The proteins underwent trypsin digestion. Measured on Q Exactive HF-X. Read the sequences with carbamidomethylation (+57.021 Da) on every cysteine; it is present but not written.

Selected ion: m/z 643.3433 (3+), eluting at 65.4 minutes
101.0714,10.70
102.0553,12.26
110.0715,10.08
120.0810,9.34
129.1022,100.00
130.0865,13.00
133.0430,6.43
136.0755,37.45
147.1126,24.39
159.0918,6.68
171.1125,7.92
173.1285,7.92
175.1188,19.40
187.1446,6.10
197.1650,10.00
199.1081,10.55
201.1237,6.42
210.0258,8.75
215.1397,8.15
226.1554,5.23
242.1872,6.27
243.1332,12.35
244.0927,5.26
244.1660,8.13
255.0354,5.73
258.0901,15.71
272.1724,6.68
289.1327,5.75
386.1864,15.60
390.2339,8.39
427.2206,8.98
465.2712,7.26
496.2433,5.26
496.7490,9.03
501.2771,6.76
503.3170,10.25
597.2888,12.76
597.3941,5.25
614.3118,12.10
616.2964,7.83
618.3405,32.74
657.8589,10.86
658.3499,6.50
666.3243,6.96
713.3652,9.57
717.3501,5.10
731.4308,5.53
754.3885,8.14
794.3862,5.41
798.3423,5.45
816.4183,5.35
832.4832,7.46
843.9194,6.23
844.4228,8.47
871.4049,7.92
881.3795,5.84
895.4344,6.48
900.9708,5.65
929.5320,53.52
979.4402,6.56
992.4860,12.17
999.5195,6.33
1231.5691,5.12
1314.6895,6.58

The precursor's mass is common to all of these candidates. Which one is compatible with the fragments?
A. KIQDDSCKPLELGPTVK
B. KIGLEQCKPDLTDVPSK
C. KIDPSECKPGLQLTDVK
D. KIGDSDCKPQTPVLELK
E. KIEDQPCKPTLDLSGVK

Answer: E
Compare the matched b and y ions: 3 for A, 3 for B, 3 for C, 4 for D and 15 for E.

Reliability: 0.99
Annotated peaks:
  147.1126 y1
  390.2339 y4
  503.3170 y5
  618.3405 y6
  731.4308 y7
  832.4832 y8
  929.5320 y9
  465.2712 y9 2+
  1314.6895 y12
  657.8589 y12 2+
  843.9194 y15 2+
  242.1872 b2
  614.3118 b5
  871.4049 b7
  713.3652 b12 2+
  129.1022 y1-H2O
  130.0865 y1-NH3
  597.2888 b5-NH3
  386.1864 int PCK
  427.2206 int PTLD
  101.0714 imm Q
  102.0553 imm E
  133.0430 imm C(cam)
  844.4228 y15 2+ M+1